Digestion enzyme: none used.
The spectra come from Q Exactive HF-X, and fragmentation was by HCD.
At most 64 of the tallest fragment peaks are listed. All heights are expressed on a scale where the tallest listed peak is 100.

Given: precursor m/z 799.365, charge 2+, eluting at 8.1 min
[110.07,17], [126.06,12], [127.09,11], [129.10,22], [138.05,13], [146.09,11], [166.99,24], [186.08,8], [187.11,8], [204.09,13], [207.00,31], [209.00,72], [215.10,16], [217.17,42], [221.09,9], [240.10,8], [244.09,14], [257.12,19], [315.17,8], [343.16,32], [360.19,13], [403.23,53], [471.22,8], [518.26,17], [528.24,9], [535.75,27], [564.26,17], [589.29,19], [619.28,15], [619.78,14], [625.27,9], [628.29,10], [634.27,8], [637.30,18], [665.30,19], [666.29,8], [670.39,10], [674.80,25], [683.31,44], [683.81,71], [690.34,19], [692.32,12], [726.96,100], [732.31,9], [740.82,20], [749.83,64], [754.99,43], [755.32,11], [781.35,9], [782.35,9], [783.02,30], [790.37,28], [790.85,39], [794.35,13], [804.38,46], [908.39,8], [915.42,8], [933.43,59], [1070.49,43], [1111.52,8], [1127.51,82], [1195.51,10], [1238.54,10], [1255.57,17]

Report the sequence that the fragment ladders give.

The precursor at m/z 799.365, charge 2+, has a neutral mass of 1596.715 Da.

y series, C-terminal end first, starting from the mass of water plus a proton (19.018):
y? 403.23: +384.21 = an unread stretch
y? 518.26: +115.03 = D
y? 589.29: +71.03 = A
y? 690.34: +101.05 = T
y? 804.38: +114.04 = N
y? 933.43: +129.05 = E
y? 1070.49: +137.06 = H
y? 1127.51: +57.02 = G
y? 1255.57: +128.06 = Q
Last y ion to whole peptide (MH+): 342.15 = an unread stretch

b ions, from the N-terminus, starting at a proton (1.007):
b2 215.10: +214.09 = perhaps D + V (order unknown)
b3 343.16: +128.06 = Q
b4 471.22: +128.06 = Q
b5 528.24: +57.02 = G
b6 665.30: +137.06 = H
b7 794.35: +129.05 = E
b8 908.39: +114.04 = N

From these steps alone: <gap 214.09>QQGHENTAD<gap 384.21>.

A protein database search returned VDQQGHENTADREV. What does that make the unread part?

214.09: VD, 214.095 by calculation
384.21: REV, 384.212 by calculation
Whole peptide: calculated 1596.713 Da, measured 1596.715.

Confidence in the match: near certain, 99%
Annotation: [(403.23, "y3 +REV"), (518.26, "y4 +D"), (589.29, "y5 +A"), (690.34, "y6 +T"), (804.38, "y7 +N"), (933.43, "y8 +E"), (1070.49, "y9 +H"), (535.75, "y9++"), (1127.51, "y10 +G"), (564.26, "y10++"), (1255.57, "y11 +Q"), (628.29, "y11++"), (692.32, "y12++ +Q"), (749.83, "y13++ +D"), (215.10, "b2 +VD"), (343.16, "b3 +Q"), (471.22, "b4 +Q"), (528.24, "b5 +G"), (665.30, "b6 +H"), (794.35, "b7 +E"), (908.39, "b8 +N"), (740.82, "b13++"), (915.42, "y8-H2O"), (1238.54, "y11-NH3"), (619.28, "y11-H2O++"), (619.78, "y11-NH3++"), (683.31, "y12-H2O++"), (683.81, "y12-NH3++"), (732.31, "b13-NH3++"), (187.11, "a2"), (315.17, "a3"), (637.30, "a6"), (790.37, "parent-H2O++"), (790.85, "parent-NH3++"), (244.09, "internal DQ"), (257.12, "internal QQ"), (110.07, "imm. H")]